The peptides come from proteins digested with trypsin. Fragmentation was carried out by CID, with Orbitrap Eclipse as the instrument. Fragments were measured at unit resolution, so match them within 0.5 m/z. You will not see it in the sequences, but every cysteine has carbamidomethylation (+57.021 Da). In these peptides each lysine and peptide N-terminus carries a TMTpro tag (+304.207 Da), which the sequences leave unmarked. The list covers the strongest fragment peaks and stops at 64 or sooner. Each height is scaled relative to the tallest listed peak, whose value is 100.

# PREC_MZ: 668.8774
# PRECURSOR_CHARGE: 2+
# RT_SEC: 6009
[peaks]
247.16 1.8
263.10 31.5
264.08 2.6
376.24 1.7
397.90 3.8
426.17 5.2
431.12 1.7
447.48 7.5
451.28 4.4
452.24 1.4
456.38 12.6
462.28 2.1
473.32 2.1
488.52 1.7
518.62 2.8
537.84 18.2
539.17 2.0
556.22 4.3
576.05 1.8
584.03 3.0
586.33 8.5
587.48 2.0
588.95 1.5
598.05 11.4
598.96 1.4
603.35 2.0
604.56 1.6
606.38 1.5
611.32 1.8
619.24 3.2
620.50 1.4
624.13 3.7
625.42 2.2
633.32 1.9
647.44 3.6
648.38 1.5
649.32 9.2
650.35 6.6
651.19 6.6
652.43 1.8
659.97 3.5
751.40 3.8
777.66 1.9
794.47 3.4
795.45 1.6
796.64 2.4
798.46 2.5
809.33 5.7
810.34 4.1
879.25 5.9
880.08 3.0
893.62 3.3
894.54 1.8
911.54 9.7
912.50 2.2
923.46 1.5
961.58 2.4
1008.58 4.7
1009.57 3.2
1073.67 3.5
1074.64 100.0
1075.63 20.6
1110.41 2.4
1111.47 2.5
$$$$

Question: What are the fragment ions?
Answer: y2 at 263.10, y3 at 426.17, b2 at 473.32, b3 at 586.33, b3 iso1 at 587.48, p-H2O++ at 659.97, y6 at 751.40, b5 at 798.46, b6-H2O at 893.62, b6-H2O iso1 at 894.54, b6 at 911.54, b6 iso1 at 912.50, y8 at 961.58, b7 at 1074.64, b7 iso1 at 1075.63

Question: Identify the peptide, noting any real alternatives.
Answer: APLPDLYPF
P(correct): 0.99
Close rivals: nothing close

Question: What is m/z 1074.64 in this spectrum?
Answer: m/z 1074.64 represents b7, namely the first 7 residues (APLPDLY), charge 1+.